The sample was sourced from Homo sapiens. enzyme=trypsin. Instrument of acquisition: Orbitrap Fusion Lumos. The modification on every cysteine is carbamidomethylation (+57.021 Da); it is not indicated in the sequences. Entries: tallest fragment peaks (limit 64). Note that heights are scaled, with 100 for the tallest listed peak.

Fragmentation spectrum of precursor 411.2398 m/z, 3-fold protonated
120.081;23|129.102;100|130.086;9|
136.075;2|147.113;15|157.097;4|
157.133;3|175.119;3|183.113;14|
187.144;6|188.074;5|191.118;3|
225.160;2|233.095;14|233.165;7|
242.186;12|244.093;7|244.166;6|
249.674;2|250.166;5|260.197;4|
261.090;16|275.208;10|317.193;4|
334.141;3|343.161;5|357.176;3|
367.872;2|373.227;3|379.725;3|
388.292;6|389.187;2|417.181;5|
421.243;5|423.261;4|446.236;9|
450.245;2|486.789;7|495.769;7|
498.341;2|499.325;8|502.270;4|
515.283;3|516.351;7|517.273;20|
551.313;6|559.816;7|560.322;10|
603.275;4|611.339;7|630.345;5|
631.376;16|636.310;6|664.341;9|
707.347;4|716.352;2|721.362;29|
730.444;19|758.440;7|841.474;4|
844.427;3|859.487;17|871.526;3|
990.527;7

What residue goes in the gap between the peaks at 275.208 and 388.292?
Gap 113.084: leucine or isoleucine (L/I), residue mass 113.084.

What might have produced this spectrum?
1) LKMEVDQLKK | 99%

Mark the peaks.
129.102,y1-H2O
730.444,y6
859.487,y7
631.376,y5
147.113,y1
242.186,b2
275.208,y2
560.322,y9²⁺+i
130.086,y1-NH3
499.325,y4-NH3
559.816,y9²⁺
516.351,y4
495.769,y8²⁺
990.527,y8
388.292,y3
343.161,int VDQ
421.243,y7-H2O²⁺
250.166,y4-NH3²⁺
841.474,y7-H2O
502.270,b4
373.227,b3
844.427,b7
357.176,int DQL
498.341,y4-H2O
225.160,b2-NH3
389.187,int KME
Probable co-eluting peptide: VGFAEAAR/2 at m/z 410.72, with b2 157.097, y1 175.119, y3 317.193, y4 446.236, y5 517.273, y6 664.341, y7 721.362